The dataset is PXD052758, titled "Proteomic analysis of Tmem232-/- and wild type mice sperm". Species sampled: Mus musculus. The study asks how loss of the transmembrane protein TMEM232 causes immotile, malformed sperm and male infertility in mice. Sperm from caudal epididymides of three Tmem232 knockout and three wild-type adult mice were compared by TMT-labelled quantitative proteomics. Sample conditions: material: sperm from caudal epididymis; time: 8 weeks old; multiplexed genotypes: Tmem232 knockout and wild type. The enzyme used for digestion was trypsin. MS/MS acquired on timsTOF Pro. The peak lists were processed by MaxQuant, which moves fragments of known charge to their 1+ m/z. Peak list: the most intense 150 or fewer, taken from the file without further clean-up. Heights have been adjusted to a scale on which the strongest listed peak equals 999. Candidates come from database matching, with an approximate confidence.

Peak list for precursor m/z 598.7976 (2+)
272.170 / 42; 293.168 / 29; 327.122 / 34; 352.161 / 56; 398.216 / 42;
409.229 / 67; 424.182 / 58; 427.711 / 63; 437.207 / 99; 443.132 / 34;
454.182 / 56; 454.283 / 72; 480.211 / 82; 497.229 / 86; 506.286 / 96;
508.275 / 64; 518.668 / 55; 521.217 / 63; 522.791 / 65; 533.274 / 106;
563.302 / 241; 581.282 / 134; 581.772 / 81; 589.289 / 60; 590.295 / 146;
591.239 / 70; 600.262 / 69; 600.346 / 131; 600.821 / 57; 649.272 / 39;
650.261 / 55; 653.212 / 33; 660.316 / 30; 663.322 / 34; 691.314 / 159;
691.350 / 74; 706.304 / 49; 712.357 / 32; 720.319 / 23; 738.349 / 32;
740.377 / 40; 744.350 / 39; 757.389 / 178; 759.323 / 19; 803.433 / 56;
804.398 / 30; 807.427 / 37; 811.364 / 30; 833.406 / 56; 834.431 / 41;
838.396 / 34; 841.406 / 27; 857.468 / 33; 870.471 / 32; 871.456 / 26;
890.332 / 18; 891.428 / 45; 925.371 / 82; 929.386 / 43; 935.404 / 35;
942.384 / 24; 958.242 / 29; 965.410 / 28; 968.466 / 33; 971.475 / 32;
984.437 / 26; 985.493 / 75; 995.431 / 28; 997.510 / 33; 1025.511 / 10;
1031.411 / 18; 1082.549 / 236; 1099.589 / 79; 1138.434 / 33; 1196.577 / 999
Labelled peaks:
y5	563.302
y10	1082.549
y7	757.389
b7	691.314
parent-17^2	590.295
y4	506.286
b5	497.229
b5-17	480.211
y9	985.493
y3	409.229
a7	663.322
y9-17	968.466
y8	870.471
Peptide: NPDLGHGPPHR [99%]
Calculated monoisotopic mass: 1195.5847 Da | Precursor error: -3.3 ppm | Cleavages seen: 8 of 10 | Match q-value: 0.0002 | Protein match: Papilin (Papln, Q9EPX2) | Residues whose order the peaks leave open: P9-R11